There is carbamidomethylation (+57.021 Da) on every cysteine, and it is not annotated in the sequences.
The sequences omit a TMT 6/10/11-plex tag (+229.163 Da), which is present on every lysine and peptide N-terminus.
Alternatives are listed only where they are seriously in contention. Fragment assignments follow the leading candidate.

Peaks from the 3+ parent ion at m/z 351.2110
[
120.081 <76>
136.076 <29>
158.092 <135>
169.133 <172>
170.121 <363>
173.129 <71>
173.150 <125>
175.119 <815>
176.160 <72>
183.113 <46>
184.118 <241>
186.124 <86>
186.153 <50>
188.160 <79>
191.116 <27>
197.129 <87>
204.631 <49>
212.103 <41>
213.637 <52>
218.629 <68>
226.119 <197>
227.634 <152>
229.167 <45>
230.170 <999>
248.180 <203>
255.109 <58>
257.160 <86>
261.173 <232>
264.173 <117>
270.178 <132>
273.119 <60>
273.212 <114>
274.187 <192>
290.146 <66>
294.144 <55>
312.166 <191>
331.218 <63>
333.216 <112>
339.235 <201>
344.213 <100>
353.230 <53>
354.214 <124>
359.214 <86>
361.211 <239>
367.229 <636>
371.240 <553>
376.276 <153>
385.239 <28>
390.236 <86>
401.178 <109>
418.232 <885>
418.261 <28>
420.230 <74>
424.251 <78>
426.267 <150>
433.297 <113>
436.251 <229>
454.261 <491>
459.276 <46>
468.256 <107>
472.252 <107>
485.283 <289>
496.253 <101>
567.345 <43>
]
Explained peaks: [(175.119, "y1 +R"), (274.187, "y2 +V"), (371.240, "y3 +P"), (186.124, "y3(2+)"), (485.283, "y4 +N"), (367.229, "b1 +H"), (184.118, "b1(2+)"), (454.261, "b2 +S"), (227.634, "b2(2+)"), (567.345, "b3 +L"), (158.092, "y1-17"), (257.160, "y2-17"), (353.230, "y3-18"), (354.214, "y3-17"), (468.256, "y4-17"), (436.251, "b2-18"), (218.629, "b2-18(2+)"), (339.235, "a1"), (426.267, "a2"), (169.133, "int(PV-28)"), (197.129, "int(PV)"), (212.103, "int(NP)"), (230.170, "intact tag")]
Ranked matches:
- HSLNPVR (0.98)
Modified residues: only the fixed ones
Elemental formula: C43[13C]4H79N14[15N]O12
Calculated mass: 1050.6137 Da
Precursor error: -2.4 ppm
Share of listed intensity explained: 55%
Bond coverage: 6 of 6
Neutral mass: 1050.611 Da

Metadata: organism=Homo sapiens. Sample conditions: material: lung tissue; clinical group: never-smoker lung adenocarcinoma without EGFR or ALK alteration; extract: tryptic peptides, high-pH reversed-phase fraction, global proteome; fraction: 18. The protein sample was treated with trypsin for digestion. Run on Q Exactive, fragmented with HCD.